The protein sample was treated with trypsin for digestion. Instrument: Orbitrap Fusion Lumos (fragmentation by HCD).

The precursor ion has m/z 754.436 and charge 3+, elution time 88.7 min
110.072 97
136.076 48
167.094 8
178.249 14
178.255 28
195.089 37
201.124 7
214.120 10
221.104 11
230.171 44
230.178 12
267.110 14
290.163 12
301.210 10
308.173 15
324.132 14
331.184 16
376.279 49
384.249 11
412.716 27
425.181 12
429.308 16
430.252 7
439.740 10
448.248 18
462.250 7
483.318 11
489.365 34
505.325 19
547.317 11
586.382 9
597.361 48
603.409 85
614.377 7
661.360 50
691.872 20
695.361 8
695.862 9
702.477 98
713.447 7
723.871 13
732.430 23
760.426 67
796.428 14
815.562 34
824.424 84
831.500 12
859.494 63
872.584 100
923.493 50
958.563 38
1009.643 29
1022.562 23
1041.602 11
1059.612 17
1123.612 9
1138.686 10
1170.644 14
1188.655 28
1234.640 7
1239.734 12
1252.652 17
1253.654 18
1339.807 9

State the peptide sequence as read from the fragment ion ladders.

The neutral mass of the precursor (m/z 754.436, 3+) is 2260.286 Da.

y ladder, read from the C-terminal end, beginning with water plus a proton (19.018):
y1 376.279: +357.261 = K(+229.16)
y2 489.365: +113.086 = L/I
y3 603.409: +114.044 = N
y4 702.477: +99.068 = V
y5 815.562: +113.085 = L/I
y6 872.584: +57.022 = G
y7 1009.643: +137.059 = H
y8 1138.686: +129.043 = E
y9 1239.734: +101.048 = T
Mass difference, last y ion to MH+: 1021.56 = a stretch of undetermined residues

From a start of one proton (1.007), the b ions read from the N-terminal end:
b1 301.210: +300.203 = A with the terminal +229.16
b2 448.248: +147.038 = M(+15.99)
b3 547.317: +99.069 = V
b4 661.360: +114.043 = N
b5 824.424: +163.064 = Y
b6 923.493: +99.069 = V
b7 1022.562: +99.069 = V
b8 1123.612: +101.050 = T
b9 1252.652: +129.040 = E

The matched peptide reads (tmt)-AM(ox)VNYVVTEHGIVNLK(tmt) and has a calculated mass of 2260.266 Da. Caveat: nothing in these steps tells L from I.

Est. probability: 0.99
Fragment matches:
376.279 → y1
489.365 → y2
603.409 → y3
702.477 → y4
815.562 → y5
872.584 → y6
1009.643 → y7
505.325 → y7++
1138.686 → y8
1239.734 → y9
301.210 → b1
448.248 → b2
547.317 → b3
661.360 → b4
824.424 → b5
923.493 → b6
1022.562 → b7
1123.612 → b8
1252.652 → b9
695.361 → b10++
723.871 → b11++
586.382 → y3-NH3
384.249 → b2-CH4SO
483.318 → b3-CH4SO
597.361 → b4-CH4SO
760.426 → b5-CH4SO
859.494 → b6-CH4SO
958.563 → b7-CH4SO
1059.612 → b8-CH4SO
1188.655 → b9-CH4SO
1234.640 → b9-H2O
796.428 → a5
167.094 → int(HG-CO)
195.089 → int(HG)
201.124 → int(VT)
214.120 → int(VN)
267.110 → int(EH)
308.173 → int(HGI)
324.132 → int(EHG)
425.181 → int(TEHG)
110.072 → imm(H)
136.076 → imm(Y)
230.171 → whole tag
695.862 → b10++ M+1
1253.654 → b9 M+1